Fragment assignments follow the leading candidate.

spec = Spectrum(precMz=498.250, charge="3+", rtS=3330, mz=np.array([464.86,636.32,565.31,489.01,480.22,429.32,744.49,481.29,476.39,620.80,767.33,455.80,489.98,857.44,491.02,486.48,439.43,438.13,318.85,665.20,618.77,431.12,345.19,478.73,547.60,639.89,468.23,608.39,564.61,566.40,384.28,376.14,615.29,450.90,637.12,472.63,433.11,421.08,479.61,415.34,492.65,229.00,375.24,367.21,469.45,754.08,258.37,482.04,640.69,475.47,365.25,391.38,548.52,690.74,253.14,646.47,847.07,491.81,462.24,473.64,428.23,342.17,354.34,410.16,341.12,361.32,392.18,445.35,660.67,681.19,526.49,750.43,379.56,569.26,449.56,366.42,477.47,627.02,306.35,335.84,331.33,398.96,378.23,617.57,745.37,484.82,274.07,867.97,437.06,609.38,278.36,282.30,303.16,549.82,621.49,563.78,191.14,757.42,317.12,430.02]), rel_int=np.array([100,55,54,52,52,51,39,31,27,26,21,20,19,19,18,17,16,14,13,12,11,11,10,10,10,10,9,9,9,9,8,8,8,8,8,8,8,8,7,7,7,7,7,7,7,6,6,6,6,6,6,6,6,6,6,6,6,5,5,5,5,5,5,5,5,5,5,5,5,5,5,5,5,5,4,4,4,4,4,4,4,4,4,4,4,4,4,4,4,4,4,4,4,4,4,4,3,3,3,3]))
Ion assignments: 365.25 (y3 +SMK), 565.31 (y5 +AE), 636.32 (y6 +A), 318.85 (y6(2+)), 615.29 (b5), 744.49 (b6 +E), 857.44 (b7 +L), 429.32 (b7(2+)), 464.86 (b8(2+) +A), 608.39 (b11(2+) +AES), 468.23 (b4-H2O), 455.80 (b8-H2O(2+)), 345.19 (a3), 566.40 (y5+i), 745.37 (b6+i)
Assignment: RSELEELAAESMK
Conf.: almost certain
Molecular formula: C61H105N17O24S
Theoretical neutral mass: 1491.7239 Da
Cleavages seen: 6 of 12
Protein match: ABC-type glycerol-3-phosphate transport system, substrate-binding protein (SAMN02745229_00490, A0A1M5T5D0)
Protein positions: 649-661
Protein's organism: Butyrivibrio fibrisolvens

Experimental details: Cleaved with trypsin. Note that fragmentation was by CID. MS2 resolution: low (0.5 m/z tolerance).